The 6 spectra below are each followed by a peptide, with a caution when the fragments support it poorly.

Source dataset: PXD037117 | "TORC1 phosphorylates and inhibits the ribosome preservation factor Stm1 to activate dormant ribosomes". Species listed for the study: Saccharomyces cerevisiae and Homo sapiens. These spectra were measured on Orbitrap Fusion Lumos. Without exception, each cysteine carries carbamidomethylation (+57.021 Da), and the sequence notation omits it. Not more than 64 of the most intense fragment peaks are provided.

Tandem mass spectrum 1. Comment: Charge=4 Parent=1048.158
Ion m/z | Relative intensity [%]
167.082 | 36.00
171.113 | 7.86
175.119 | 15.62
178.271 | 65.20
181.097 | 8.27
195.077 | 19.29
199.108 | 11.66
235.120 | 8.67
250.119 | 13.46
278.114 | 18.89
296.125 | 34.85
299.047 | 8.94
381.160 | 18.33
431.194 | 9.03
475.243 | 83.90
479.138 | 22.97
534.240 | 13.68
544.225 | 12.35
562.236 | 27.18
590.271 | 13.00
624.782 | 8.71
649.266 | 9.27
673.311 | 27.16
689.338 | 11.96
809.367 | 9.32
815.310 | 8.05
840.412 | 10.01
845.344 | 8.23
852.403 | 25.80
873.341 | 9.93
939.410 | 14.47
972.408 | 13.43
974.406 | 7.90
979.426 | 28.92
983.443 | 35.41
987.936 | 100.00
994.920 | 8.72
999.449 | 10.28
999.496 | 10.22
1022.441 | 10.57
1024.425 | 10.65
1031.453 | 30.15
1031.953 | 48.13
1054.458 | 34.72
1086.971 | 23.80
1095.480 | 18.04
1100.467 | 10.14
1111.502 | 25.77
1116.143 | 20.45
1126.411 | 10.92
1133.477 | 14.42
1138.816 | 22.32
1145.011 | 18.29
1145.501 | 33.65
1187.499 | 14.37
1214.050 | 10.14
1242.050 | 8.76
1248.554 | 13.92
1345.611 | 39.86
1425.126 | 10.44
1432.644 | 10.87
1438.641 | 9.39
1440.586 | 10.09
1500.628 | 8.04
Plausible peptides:
1) MS[Phospho]PTYSSDPESS[Phospho]DYGHVQSPPSCTSPHQMYVDHYR, 0.30
2) MS[Phospho]PTYSSDPES[Phospho]SDYGHVQSPPSCTSPHQMYVDHYR, 0.25
3) MS[Phospho]PTYSS[Phospho]DPESSDYGHVQSPPSCTSPHQMYVDHYR, 0.25
Fragment ions for the first candidate:
* 175.12 = y1
* 475.24 = y3
* 590.27 = y4
* 689.34 = y5
* 852.40 = y6
* 983.44 = y7
* 1111.50 = y8
* 1248.55 = y9
* 624.78 = y9++
* 1345.61 = y10
* 673.31 = y10++
* 1432.64 = y11
* 939.41 = y15++
* 987.94 = y16++
* 1031.45 = y17++
* 1095.48 = y18++
* 1145.01 = y19++
* 809.37 = y20+++
* 1242.05 = y21++
* 299.05 = b2
* 979.43 = y16-NH3++
* 1022.44 = y17-H2O++
* 1086.97 = y18-NH3++
* 479.14 = b4-H2O
* 562.24 = b5-H3PO4
* 649.27 = b6-H3PO4
* 171.11 = int(PT-CO)
* 181.10 = int(PT-H2O)
* 199.11 = int(PT)
* 235.12 = int(PH)
* 1031.95 = y17++ 13C
* 1145.50 = y19++ 13C

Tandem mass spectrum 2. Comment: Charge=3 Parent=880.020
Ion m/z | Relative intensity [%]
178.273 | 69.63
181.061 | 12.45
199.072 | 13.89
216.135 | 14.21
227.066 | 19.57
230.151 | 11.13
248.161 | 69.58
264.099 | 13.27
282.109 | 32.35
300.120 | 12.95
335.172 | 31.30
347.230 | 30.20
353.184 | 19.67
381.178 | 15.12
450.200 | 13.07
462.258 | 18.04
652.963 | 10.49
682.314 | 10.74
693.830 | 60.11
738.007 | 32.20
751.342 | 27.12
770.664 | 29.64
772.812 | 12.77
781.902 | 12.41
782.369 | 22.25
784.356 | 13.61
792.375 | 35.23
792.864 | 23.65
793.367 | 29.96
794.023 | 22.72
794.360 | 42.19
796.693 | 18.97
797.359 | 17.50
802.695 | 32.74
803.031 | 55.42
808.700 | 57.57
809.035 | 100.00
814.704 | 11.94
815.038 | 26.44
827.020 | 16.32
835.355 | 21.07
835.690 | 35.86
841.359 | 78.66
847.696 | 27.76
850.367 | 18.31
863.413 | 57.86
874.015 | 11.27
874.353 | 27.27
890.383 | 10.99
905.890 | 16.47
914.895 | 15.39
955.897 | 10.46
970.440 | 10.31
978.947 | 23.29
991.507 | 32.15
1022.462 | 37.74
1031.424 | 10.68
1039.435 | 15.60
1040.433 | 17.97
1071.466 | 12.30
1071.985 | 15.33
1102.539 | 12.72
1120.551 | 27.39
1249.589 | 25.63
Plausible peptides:
1) ET[Phospho]SVSKEDT[Phospho]DHEEKASNEDVTK, 0.55
2) ETS[Phospho]VSKEDT[Phospho]DHEEKASNEDVTK, 0.40
Fragment ions for the first candidate:
* 248.16 = y2
* 347.23 = y3
* 462.26 = y4
* 792.38 = y7
* 863.41 = y8
* 991.51 = y9
* 1120.55 = y10
* 1249.59 = y11
* 693.83 = y12++
* 751.34 = y13++
* 230.15 = y2-H2O
* 1102.54 = y10-H2O
* 792.86 = y14-H3PO4++
* 914.90 = y16-H3PO4++
* 978.95 = y17-H3PO4++
* 1022.46 = y18-H3PO4++
* 300.12 = b3-H3PO4
* 874.02 = parent-H2O+++
* 874.35 = parent-NH3+++
* 216.14 = int(SK)
* 793.37 = y14-H3PO4++ 13C

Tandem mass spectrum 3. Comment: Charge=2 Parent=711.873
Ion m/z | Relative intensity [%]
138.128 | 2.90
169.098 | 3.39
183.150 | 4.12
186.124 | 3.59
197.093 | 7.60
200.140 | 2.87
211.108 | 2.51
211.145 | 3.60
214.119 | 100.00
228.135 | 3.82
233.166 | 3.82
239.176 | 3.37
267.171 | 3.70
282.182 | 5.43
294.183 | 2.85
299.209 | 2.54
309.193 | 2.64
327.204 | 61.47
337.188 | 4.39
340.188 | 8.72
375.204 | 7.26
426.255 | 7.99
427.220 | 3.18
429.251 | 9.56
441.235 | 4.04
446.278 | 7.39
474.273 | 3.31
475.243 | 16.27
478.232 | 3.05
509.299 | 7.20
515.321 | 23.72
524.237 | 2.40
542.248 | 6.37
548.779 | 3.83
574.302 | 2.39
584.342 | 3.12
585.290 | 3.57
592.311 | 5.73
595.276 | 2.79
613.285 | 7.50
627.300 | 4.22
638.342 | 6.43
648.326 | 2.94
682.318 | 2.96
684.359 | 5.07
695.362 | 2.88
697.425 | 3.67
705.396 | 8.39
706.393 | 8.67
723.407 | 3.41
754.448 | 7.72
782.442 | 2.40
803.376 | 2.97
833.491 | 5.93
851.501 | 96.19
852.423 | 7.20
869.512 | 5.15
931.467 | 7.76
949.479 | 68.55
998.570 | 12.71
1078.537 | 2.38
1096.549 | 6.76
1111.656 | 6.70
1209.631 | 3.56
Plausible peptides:
1) VNLFPGLS[Phospho]PSALK, 0.98
Formula: C63H104N15O20P
Theoretical neutral mass: 1421.7320 Da
Matched intensity: 75%
Fragment ions:
* 515.32 = y5
* 682.32 = y6
* 852.42 = y8
* 949.48 = y9
* 475.24 = y9++
* 1096.55 = y10
* 548.78 = y10++
* 1209.63 = y11
* 214.12 = b2
* 327.20 = b3
* 474.27 = b4
* 584.34 = y6-H3PO4
* 697.43 = y7-H3PO4
* 754.45 = y8-H3PO4
* 851.50 = y9-H3PO4
* 931.47 = y9-H2O
* 426.26 = y9-H3PO4++
* 998.57 = y10-H3PO4
* 1078.54 = y10-H2O
* 1111.66 = y11-H3PO4
* 197.09 = b2-NH3
* 309.19 = b3-H2O
* 186.12 = a2
* 299.21 = a3
* 446.28 = a4
* 200.14 = int(NL-CO)
* 228.14 = int(NL)
* 375.20 = int(NLF)

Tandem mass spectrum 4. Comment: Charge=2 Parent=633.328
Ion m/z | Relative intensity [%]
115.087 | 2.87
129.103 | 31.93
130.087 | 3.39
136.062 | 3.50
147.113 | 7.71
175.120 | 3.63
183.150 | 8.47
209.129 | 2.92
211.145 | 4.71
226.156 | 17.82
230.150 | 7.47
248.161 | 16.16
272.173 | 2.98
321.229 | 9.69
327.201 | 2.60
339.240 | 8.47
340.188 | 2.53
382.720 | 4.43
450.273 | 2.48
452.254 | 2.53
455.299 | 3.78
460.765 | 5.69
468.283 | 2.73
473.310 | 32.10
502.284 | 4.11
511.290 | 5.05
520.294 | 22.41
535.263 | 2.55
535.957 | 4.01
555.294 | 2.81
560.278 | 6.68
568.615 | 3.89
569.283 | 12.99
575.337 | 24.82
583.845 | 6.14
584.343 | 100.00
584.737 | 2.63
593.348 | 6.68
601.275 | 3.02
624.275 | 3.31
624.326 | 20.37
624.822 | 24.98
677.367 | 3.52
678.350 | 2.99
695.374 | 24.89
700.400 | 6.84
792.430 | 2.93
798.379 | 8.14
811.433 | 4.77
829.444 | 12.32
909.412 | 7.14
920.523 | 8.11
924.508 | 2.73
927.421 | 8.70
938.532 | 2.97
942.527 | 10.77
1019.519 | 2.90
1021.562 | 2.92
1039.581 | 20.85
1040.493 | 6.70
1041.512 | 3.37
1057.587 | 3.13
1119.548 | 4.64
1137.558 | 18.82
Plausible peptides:
1) KPIETGS[Phospho]PKTK, 0.95
2) KPIET[Phospho]GSPKTK, 0.05
Formula: C52H93N14O20P
Theoretical neutral mass: 1264.6428 Da
Matched intensity: 81%
Fragment ions for the first candidate:
* 147.11 = y1
* 248.16 = y2
* 473.31 = y4
* 798.38 = y7
* 927.42 = y8
* 1137.56 = y10
* 569.28 = y10++
* 226.16 = b2
* 339.24 = b3
* 468.28 = b4
* 1119.55 = b10
* 560.28 = b10++
* 129.10 = y1-H2O
* 130.09 = y1-NH3
* 230.15 = y2-H2O
* 455.30 = y4-H2O
* 700.40 = y7-H3PO4
* 829.44 = y8-H3PO4
* 909.41 = y8-H2O
* 942.53 = y9-H3PO4
* 1039.58 = y10-H3PO4
* 520.29 = y10-H3PO4++
* 209.13 = b2-NH3
* 321.23 = b3-H2O
* 450.27 = b4-H2O
* 695.37 = b7-H3PO4
* 792.43 = b8-H3PO4
* 920.52 = b9-H3PO4
* 460.77 = b9-H3PO4++
* 1021.56 = b10-H3PO4
* 511.29 = b10-H3PO4++
* 584.34 = parent-H3PO4++
* 624.33 = parent-H2O++
* 624.82 = parent-NH3++
* 183.15 = int(PI-CO)
* 211.15 = int(PI)
* 327.20 = int(PKT)
* 340.19 = int(PIE)

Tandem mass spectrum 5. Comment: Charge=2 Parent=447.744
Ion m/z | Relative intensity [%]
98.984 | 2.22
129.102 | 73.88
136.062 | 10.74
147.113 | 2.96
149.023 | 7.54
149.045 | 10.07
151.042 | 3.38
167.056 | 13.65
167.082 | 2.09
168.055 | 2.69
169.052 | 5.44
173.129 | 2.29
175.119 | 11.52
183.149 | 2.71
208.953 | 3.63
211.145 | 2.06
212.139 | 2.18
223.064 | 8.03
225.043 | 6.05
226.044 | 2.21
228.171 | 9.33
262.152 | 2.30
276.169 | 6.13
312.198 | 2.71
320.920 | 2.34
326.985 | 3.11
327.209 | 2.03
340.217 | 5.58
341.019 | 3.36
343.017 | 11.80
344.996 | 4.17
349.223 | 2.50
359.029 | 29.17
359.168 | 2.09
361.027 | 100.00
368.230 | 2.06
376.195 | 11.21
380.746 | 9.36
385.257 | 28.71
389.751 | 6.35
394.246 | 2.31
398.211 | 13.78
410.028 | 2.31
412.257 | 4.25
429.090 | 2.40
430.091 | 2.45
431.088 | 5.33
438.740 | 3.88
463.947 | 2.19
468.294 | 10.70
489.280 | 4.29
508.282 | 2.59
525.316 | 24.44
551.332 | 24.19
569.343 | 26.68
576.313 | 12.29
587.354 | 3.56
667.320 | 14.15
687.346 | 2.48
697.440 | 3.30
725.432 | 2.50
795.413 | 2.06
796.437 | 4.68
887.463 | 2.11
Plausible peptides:
1) VKTT[Phospho]PLR, 0.95
2) VKT[Phospho]TPLR, 0.05
Formula: C36H68N11O13P
Theoretical neutral mass: 893.4736 Da
Matched intensity: 23%
Fragment ions for the first candidate:
* 175.12 = y1
* 385.26 = y3
* 667.32 = y5
* 795.41 = y6
* 398.21 = y6++
* 228.17 = b2
* 368.23 = y3-NH3
* 468.29 = y4-H3PO4
* 569.34 = y5-H3PO4
* 697.44 = y6-H3PO4
* 349.22 = y6-H3PO4++
* 211.15 = b2-NH3
* 412.26 = b4-H3PO4
* 438.74 = parent-H2O++

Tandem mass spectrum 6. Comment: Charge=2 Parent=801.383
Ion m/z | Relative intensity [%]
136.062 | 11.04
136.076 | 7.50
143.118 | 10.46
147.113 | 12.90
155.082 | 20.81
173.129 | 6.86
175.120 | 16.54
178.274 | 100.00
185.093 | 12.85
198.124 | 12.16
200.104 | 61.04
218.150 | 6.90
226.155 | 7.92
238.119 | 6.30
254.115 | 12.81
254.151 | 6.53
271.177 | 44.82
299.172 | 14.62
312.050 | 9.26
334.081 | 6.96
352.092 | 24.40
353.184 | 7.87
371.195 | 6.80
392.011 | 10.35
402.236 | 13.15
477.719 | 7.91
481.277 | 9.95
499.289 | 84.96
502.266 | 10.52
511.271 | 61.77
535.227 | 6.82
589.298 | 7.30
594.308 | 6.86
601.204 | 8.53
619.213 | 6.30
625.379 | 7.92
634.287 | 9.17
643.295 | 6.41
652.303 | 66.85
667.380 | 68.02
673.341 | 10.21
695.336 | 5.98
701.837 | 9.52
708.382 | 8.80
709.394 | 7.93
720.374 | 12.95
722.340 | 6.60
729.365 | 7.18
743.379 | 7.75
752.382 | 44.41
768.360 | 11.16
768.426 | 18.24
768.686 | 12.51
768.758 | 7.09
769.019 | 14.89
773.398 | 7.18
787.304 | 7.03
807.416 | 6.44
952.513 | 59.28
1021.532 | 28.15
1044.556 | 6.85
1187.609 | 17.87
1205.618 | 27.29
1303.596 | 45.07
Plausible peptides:
1) AGAVPSS[Phospho]PSTPAPPSAK, 0.98
Formula: C66H109N18O26P
Theoretical neutral mass: 1600.7498 Da
Matched intensity: 57%
Fragment ions:
* 147.11 = y1
* 218.15 = y2
* 402.24 = y4
* 499.29 = y5
* 667.38 = y7
* 768.43 = y8
* 952.51 = y10
* 1303.60 = y13
* 652.30 = y13++
* 701.84 = y14++
* 200.10 = b3
* 299.17 = b4
* 481.28 = y5-H2O
* 1021.53 = y11-H3PO4
* 511.27 = y11-H3PO4++
* 1205.62 = y13-H3PO4
* 643.30 = y13-H2O++
* 271.18 = a4
* 185.09 = int(PS)
* 334.08 = int(PSS[Phospho]-H2O)
* 352.09 = int(PSS[Phospho])
* 353.18 = int(APPS)